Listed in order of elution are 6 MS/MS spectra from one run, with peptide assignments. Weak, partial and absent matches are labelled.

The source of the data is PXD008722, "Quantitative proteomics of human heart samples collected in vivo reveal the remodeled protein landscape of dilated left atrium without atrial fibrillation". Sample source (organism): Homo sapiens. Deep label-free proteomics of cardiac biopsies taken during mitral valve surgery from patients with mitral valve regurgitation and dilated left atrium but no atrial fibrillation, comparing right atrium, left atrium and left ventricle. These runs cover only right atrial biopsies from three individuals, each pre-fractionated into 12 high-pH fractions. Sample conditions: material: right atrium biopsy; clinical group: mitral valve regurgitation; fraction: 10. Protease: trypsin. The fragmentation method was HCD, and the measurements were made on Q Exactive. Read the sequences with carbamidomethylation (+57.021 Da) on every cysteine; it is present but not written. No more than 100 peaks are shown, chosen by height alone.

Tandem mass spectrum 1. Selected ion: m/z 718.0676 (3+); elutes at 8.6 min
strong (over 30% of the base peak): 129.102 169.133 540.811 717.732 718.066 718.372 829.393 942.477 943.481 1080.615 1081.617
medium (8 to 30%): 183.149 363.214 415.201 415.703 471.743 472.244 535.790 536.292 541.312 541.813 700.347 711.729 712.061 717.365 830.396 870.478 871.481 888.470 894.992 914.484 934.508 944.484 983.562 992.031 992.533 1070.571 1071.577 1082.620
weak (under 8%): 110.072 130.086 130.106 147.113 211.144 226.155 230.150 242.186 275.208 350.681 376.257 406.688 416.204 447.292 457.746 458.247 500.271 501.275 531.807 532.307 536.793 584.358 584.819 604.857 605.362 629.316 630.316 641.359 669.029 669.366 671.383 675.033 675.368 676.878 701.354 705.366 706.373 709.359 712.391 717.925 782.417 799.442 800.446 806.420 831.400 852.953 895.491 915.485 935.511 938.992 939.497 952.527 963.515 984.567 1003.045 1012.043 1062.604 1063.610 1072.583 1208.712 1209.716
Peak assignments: none
Putative IDs: unassigned
Observed mass: 2151.181 Da

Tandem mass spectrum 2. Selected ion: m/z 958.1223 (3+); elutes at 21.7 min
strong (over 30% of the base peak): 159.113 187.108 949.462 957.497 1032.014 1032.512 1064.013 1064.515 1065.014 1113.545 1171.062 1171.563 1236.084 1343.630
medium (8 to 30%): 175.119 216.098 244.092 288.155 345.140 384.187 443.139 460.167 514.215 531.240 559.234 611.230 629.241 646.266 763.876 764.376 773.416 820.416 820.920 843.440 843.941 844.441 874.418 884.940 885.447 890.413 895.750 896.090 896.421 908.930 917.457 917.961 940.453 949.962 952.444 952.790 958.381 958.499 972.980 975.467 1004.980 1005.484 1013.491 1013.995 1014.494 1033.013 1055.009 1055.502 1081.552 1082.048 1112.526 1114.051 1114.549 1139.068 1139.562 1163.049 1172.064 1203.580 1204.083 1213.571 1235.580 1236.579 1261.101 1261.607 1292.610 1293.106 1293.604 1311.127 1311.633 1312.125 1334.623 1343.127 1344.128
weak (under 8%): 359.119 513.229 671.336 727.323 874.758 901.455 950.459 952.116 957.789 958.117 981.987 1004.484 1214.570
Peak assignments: [(175.12, "y1 +R"), (874.42, "y8"), (975.47, "y9 +T"), (1112.53, "y10 +H"), (1213.57, "y11 +T"), (671.34, "y12^2 +K"), (763.88, "y15^2 +GGA"), (820.42, "y16^2 +L"), (884.94, "y17^2 +E"), (949.46, "y18^2 +E"), (1013.49, "y19^2 +Q"), (1064.01, "y20^2 +T"), (1113.55, "y21^2 +V"), (1171.06, "y22^2 +D"), (1235.58, "y23^2 +E"), (1292.61, "y24^2 +N"), (1343.13, "y25^2 +T"), (895.75, "y25^3"), (187.11, "b2 +SV"), (288.16, "b3 +T"), (531.24, "b5 +NE"), (646.27, "b6 +D"), (917.46, "y18-CH4SO^2"), (1004.48, "y19-H2O^2"), (1004.98, "y19-NH3^2"), (1032.01, "y20-CH4SO^2"), (1055.01, "y20-H2O^2"), (1055.50, "y20-NH3^2"), (1081.55, "y21-CH4SO^2"), (1139.07, "y22-CH4SO^2"), (1203.58, "y23-CH4SO^2"), (1311.13, "y25-CH4SO^2"), (1334.62, "y25-NH3^2"), (384.19, "b4-H2O"), (513.23, "b5-H2O"), (514.22, "b5-NH3"), (629.24, "b6-NH3"), (727.32, "b7-H2O"), (159.11, "a2"), (952.12, "precursor-NH3^3"), (957.79, "precursor^3"), (216.10, "TN internal"), (244.09, "NE internal"), (345.14, "TNE internal"), (359.12, "NED internal"), (460.17, "TNED internal"), (764.38, "y15^2+i"), (820.92, "y16^2+i"), (885.45, "y17^2+i"), (896.09, "y25^3+i"), (896.42, "y25^3+2i"), (917.96, "y18-CH4SO^2+i"), (949.96, "y18^2+i"), (950.46, "y18^2+2i"), (952.44, "precursor-NH3^3+i"), (958.12, "precursor^3+i"), (1005.48, "y19-NH3^2+i"), (1014.00, "y19^2+i"), (1014.49, "y19^2+2i"), (1032.51, "y20-CH4SO^2+i"), (1033.01, "y20-CH4SO^2+2i"), (1064.52, "y20^2+i"), (1065.01, "y20^2+2i"), (1082.05, "y21-CH4SO^2+i"), (1114.05, "y21^2+i"), (1114.55, "y21^2+2i"), (1139.56, "y22-CH4SO^2+i"), (1171.56, "y22^2+i"), (1172.06, "y22^2+2i"), (1204.08, "y23-CH4SO^2+i"), (1214.57, "y11+i"), (1236.08, "y23^2+i"), (1236.58, "y23^2+2i"), (1293.11, "y24^2+i"), (1293.60, "y24^2+2i"), (1311.63, "y25-CH4SO^2+i"), (1312.13, "y25-CH4SO^2+2i"), (1343.63, "y25^2+i"), (1344.13, "y25^2+2i")]
Putative IDs: {"SVTNEDVTQEELGGAKTHTTM[Oxidation]SGVAHR selected as M+1": "99%"}
Modifications: oxidation on M21
Formula: C116H191N37O46S
Observed mass: 2871.345 Da (M+1 peak)

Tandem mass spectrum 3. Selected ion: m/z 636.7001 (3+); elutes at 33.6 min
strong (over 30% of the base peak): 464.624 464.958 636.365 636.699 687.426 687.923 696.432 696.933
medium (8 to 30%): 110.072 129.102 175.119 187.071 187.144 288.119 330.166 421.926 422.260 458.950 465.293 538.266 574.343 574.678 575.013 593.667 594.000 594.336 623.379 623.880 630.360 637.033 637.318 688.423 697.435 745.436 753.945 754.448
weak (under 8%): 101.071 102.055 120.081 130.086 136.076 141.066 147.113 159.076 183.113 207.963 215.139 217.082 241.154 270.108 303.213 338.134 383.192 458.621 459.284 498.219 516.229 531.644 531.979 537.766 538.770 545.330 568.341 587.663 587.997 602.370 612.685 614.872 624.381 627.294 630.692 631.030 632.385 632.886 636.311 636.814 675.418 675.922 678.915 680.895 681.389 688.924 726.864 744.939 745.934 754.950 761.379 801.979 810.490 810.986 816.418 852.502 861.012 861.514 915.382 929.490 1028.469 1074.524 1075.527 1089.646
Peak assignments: [(147.11, "y1 +K"), (303.21, "y2 +R"), (687.43, "y5 +RLD"), (696.43, "y12^2"), (753.95, "y13^2 +D"), (810.49, "y14^2 +L"), (861.01, "y15^2 +T"), (574.34, "y15^3"), (612.69, "y16^3 +D"), (187.07, "b2 +AD"), (288.12, "b3 +T"), (516.23, "b5 +LD"), (129.10, "y1-H2O"), (130.09, "y1-NH3"), (687.92, "y12-NH3^2"), (744.94, "y13-H2O^2"), (801.98, "y14-NH3^2"), (852.50, "y15-NH3^2"), (270.11, "b3-H2O"), (383.19, "b4-H2O"), (498.22, "b5-H2O"), (159.08, "a2"), (630.36, "precursor-H2O^3"), (636.37, "precursor^3"), (330.17, "DTL internal"), (574.68, "y15^3+i"), (575.01, "y15^3+2i"), (630.69, "precursor-H2O^3+i"), (631.03, "precursor-H2O^3+2i"), (636.70, "precursor^3+i"), (637.03, "precursor^3+2i"), (688.42, "y12-NH3^2+i"), (688.92, "y12-NH3^2+2i"), (696.93, "y12^2+i"), (697.44, "y12^2+2i"), (745.44, "y13-H2O^2+i"), (745.93, "y13-H2O^2+2i"), (754.45, "y13^2+i"), (754.95, "y13^2+2i"), (810.99, "y14^2+i"), (861.51, "y15^2+i")]
Putative IDs: {"ADTLDPALLRPGRLDRK selected as M+1": "99%"}
Modifications: none
Formula: C82H143N27O25
Observed mass: 1907.078 Da (M+1 peak)

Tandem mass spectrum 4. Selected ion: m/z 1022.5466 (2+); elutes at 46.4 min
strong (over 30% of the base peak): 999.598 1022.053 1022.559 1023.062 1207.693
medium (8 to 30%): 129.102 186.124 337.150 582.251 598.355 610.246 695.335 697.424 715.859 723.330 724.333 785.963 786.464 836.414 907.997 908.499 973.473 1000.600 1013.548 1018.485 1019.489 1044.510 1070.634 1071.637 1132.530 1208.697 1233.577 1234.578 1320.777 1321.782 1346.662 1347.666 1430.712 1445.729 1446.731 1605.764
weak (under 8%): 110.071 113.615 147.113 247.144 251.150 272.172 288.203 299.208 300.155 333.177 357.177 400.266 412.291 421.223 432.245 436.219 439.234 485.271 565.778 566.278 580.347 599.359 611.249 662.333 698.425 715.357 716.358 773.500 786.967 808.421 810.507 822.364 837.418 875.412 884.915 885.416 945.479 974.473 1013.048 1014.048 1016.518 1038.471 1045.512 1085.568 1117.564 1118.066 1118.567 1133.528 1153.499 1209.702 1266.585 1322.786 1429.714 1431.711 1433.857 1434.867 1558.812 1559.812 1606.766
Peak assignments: [(147.11, "y1 +K"), (333.18, "y3 +GE"), (432.25, "y4 +V"), (662.33, "y6 +TE"), (822.36, "y7 +C"), (1018.49, "y9 +PV"), (1132.53, "y10 +N"), (1233.58, "y11 +T"), (1346.66, "y12 +L"), (1445.73, "y13 +V"), (1558.81, "y14 +I"), (300.16, "b3 +ADL"), (357.18, "b4 +G"), (485.27, "b5 +K"), (598.36, "b6 +I"), (697.42, "b7 +V"), (810.51, "b8 +L"), (129.10, "y1-H2O"), (580.35, "b6-H2O"), (299.21, "LGK internal"), (412.29, "LGKI internal"), (599.36, "b6+i"), (698.43, "b7+i"), (1019.49, "y9+i"), (1133.53, "y10+i"), (1234.58, "y11+i"), (1347.67, "y12+i"), (1446.73, "y13+i"), (1559.81, "y14+i")]
Putative IDs: {"ADLGKIVLTNPVCTEVGEK selected as M+1": "99%"}
Modifications: only the fixed ones
Formula: C88H151N23O30S
Observed mass: 2043.079 Da (M+1 peak)

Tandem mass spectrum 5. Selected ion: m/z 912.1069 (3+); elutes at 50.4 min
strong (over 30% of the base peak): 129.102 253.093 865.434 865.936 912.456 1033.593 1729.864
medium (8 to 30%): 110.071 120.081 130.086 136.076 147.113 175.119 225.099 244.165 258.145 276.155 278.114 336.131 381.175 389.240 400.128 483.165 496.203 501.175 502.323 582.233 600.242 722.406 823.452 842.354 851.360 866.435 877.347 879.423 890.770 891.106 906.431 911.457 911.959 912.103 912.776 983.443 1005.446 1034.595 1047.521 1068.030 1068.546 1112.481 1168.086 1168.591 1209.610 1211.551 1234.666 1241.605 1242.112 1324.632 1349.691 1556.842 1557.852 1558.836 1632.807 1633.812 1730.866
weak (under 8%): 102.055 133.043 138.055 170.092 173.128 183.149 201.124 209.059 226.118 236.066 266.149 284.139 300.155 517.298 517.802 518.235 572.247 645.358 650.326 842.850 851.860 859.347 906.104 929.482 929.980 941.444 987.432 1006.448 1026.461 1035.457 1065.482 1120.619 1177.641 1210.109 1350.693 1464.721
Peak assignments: [(147.11, "y1 +K"), (276.16, "y2 +E"), (389.24, "y3 +L"), (502.32, "y4 +L"), (722.41, "y6 +GY"), (823.45, "y7 +T"), (1033.59, "y9 +PI"), (517.30, "y9^2"), (1120.62, "y10 +S"), (1177.64, "y11 +G"), (1234.67, "y12 +G"), (1349.69, "y13 +D"), (1464.72, "y14 +D"), (1632.81, "y16 +PA"), (1729.86, "y17 +P"), (865.43, "y17^2"), (929.48, "y18^2 +K"), (1068.03, "y20^2 +SW[Trp->Kynurenin]"), (1168.09, "y22^2 +TV"), (1241.61, "y23^2 +M[Oxidation]"), (253.09, "b2 +DH"), (400.13, "b3 +M[Oxidation]"), (501.18, "b4 +T"), (600.24, "b5 +V"), (877.35, "b7 +SW[Trp->Kynurenin]"), (1005.45, "b8 +K"), (851.36, "b16^2"), (1035.46, "b20^2"), (129.10, "y1-H2O"), (130.09, "y1-NH3"), (258.15, "y2-H2O"), (1209.61, "y23-CH4SO^2"), (336.13, "b3-CH4SO"), (483.17, "b4-H2O"), (582.23, "b5-H2O"), (859.35, "b7-H2O"), (941.44, "b8-CH4SO"), (987.43, "b8-H2O"), (842.35, "b16-H2O^2"), (1026.46, "b20-H2O^2"), (225.10, "a2"), (572.25, "a5"), (890.77, "precursor-CH4SO^3"), (906.10, "precursor-H2O^3"), (912.10, "precursor^3"), (173.13, "TV-CO internal"), (201.12, "TV internal"), (266.15, "PPA internal"), (278.11, "SW[Trp->Kynurenin] internal"), (381.18, "PPAD internal"), (496.20, "PPADD internal"), (645.36, "PITGYL internal"), (102.06, "Imm-E"), (110.07, "Imm-H"), (136.08, "Imm-Y"), (517.80, "y9^2+i"), (842.85, "b16-H2O^2+i"), (851.86, "b16^2+i"), (865.94, "y17^2+i"), (866.44, "y17^2+2i"), (891.11, "precursor-CH4SO^3+i"), (906.43, "precursor-H2O^3+i"), (929.98, "y18^2+i"), (1006.45, "b8+i"), (1034.60, "y9+i"), (1168.59, "y22^2+i"), (1210.11, "y23-CH4SO^2+i"), (1242.11, "y23^2+i"), (1350.69, "y13+i"), (1633.81, "y16+i"), (1730.87, "y17+i")]
Putative IDs: {"DHM[Oxidation]TVSW[Trp->Kynurenin]KPPADDGGSPITGYLLEK": "90%"}
Modifications: oxidation on M3 and oxidation to kynurenine on W7
Formula: C120H184N30O41S
Precursor mass error: +1.2 ppm
Observed mass: 2733.299 Da

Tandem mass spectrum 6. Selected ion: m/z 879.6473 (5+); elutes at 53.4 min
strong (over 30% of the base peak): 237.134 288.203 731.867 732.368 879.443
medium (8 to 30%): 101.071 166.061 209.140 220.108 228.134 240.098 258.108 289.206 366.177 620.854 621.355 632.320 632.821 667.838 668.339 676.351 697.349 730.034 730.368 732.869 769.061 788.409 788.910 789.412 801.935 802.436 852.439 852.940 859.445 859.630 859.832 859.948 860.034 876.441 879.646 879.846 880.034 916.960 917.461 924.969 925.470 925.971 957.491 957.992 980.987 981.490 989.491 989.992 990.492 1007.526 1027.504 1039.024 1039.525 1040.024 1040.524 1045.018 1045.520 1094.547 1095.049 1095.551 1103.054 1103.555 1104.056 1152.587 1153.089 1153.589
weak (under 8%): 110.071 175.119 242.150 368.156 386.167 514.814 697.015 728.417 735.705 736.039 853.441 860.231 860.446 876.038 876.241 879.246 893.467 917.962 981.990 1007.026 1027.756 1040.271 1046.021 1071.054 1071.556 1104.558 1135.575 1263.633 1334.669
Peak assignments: [(175.12, "y1 +R"), (288.20, "y2 +I"), (514.81, "y9^2"), (620.85, "y11^2 +PD"), (728.42, "y13^2 +SK"), (801.94, "y14^2 +M[Oxidation]"), (859.45, "y15^2 +D"), (924.97, "y16^2 +M"), (989.49, "y17^2 +E"), (1039.02, "y18^2 +V"), (1103.05, "y19^2 +Q"), (735.71, "y19^3"), (1152.59, "y20^2 +V"), (237.13, "b2 +VH"), (366.18, "b3 +E"), (1135.58, "b9"), (1263.63, "b10 +Q"), (632.32, "b10^2"), (1334.67, "b11 +A"), (667.84, "b11^2"), (731.87, "b12^2 +Q"), (788.41, "b13^2 +L"), (852.44, "b14^2 +Q"), (916.96, "b15^2 +E"), (980.99, "b16^2 +Q"), (1045.02, "b17^2 +Q"), (697.02, "b17^3"), (1094.55, "b18^2 +V"), (730.03, "b18^3"), (957.49, "y17-CH4SO^2"), (1007.03, "y18-CH4SO^2"), (1071.05, "y19-CH4SO^2"), (209.14, "a2"), (879.25, "precursor^5"), (228.13, "QV internal"), (240.10, "QE-H2O internal"), (242.15, "LQ internal"), (258.11, "QE internal"), (368.16, "QEQ-H2O internal"), (386.17, "QEQ internal"), (101.07, "Imm-Q"), (110.07, "Imm-H"), (289.21, "y2+i"), (621.36, "y11^2+i"), (632.82, "b10^2+i"), (668.34, "b11^2+i"), (697.35, "b17^3+i"), (730.37, "b18^3+i"), (732.37, "b12^2+i"), (732.87, "b12^2+2i"), (736.04, "y19^3+i"), (788.91, "b13^2+i"), (789.41, "b13^2+2i"), (802.44, "y14^2+i"), (852.94, "b14^2+i"), (853.44, "b14^2+2i"), (859.95, "y15^2+i"), (860.45, "y15^2+2i"), (879.44, "precursor^5+i"), (879.65, "precursor^5+2i"), (879.85, "precursor^5+3i"), (917.46, "b15^2+i"), (917.96, "b15^2+2i"), (925.47, "y16^2+i"), (925.97, "y16^2+2i"), (957.99, "y17-CH4SO^2+i"), (981.49, "b16^2+i"), (981.99, "b16^2+2i"), (989.99, "y17^2+i"), (990.49, "y17^2+2i"), (1007.53, "y18-CH4SO^2+i"), (1039.53, "y18^2+i"), (1040.02, "y18^2+2i"), (1040.52, "y18^2+3i"), (1045.52, "b17^2+i"), (1046.02, "b17^2+2i"), (1071.56, "y19-CH4SO^2+i"), (1095.05, "b18^2+i"), (1095.55, "b18^2+2i"), (1103.56, "y19^2+i"), (1104.06, "y19^2+2i"), (1104.56, "y19^2+3i"), (1153.09, "y20^2+i"), (1153.59, "y20^2+2i")]
Putative IDs: {"VHEEEIRELQAQLQEQQVQVEMDM[Oxidation]SKPDLTAALRDIR selected as M+2": "98%"}
Modifications: oxidation on M24
Formula: C184H307N55O65S2
Observed mass: 4393.200 Da (M+2 peak)